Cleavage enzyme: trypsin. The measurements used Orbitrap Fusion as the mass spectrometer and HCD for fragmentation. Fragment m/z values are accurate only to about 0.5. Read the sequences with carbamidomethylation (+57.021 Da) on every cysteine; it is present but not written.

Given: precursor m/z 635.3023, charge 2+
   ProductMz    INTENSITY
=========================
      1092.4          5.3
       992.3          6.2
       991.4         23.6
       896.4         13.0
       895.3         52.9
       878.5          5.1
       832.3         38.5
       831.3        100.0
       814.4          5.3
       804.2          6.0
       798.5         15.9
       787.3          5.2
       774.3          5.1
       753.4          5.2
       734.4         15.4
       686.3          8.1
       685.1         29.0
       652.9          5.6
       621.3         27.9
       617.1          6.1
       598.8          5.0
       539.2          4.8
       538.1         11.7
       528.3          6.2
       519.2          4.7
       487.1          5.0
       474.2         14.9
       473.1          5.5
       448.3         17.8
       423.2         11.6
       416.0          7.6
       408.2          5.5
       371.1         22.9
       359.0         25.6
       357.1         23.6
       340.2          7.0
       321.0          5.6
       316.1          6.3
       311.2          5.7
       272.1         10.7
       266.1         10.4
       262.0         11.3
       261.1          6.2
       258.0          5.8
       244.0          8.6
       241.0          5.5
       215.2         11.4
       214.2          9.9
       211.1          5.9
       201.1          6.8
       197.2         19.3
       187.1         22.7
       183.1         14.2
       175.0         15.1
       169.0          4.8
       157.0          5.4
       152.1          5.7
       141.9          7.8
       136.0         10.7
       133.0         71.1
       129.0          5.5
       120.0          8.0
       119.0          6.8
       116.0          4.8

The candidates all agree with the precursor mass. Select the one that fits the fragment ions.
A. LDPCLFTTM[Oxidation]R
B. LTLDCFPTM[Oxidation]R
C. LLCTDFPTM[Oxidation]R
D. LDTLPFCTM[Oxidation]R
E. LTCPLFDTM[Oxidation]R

E = LTCPLFDTM[Oxidation]R.

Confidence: almost certain, 99%
Peak labels: 175.0: y1, 423.2: y3, 538.1: y4, 685.1: y5, 798.5: y6, 895.3: y7, 448.3: y7(2+), 528.3: y8(2+), 215.2: b2, 157.0: y1-18, 197.2: b2-18, 357.1: b3-18, 187.1: a2, 120.0: F immonium, 539.2: y4 M+1, 686.3: y5 M+1, 896.4: y7 M+1